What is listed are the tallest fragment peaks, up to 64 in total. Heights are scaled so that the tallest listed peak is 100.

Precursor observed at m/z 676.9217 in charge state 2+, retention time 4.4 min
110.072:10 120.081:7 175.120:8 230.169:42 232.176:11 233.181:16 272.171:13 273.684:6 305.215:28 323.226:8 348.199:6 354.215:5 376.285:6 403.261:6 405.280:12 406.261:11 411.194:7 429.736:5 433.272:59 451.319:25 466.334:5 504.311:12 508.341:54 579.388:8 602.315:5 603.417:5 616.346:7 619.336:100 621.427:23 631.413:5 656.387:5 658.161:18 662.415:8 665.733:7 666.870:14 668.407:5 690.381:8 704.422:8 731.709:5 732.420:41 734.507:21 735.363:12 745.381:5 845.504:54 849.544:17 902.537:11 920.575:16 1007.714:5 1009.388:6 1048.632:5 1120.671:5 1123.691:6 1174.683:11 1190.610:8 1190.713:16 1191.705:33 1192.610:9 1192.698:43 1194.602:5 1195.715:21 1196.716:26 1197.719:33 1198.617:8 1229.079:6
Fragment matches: 451.32 [y(1)+]; 508.34 [y(2)+]; 621.43 [y(3)+]; 734.51 [y(4)+]; 849.54 [y(5)+]; 920.58 [y(6)+]; 433.27 [b(1)+]; 504.31 [b(2)+]; 619.34 [b(3)+]; 732.42 [b(4)+]; 845.50 [b(5)+]; 902.54 [b(6)+]; 603.42 [y(3)-H2O+]; 602.32 [b(3)-NH3+]; 405.28 [a(1)+]; 704.42 [a(4)+]; 668.41 [parent-NH3++]; 305.22 [whole tag]
Assignment: (+304.21)-QADIIGK(+304.21)
Conf.: firm, 99%
Next best: none found
Calculated monoisotopic mass: 1351.8320 Da
Precursor mass error: -2.4 ppm
Intensity explained: 49%
Bonds covered: 6 of 6
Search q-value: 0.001
Precursor neutral mass: 1351.829 Da
Stretches of unproven order: none

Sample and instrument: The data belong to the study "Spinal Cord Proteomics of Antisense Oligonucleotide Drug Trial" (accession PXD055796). Species of origin: Homo sapiens. Experimental condition: run type: fraction series; material: spinal cord tissue; extract: high-pH reversed-phase peptide fraction; fraction: 86. Digestion: trypsin. These are HCD spectra acquired on Orbitrap Astral.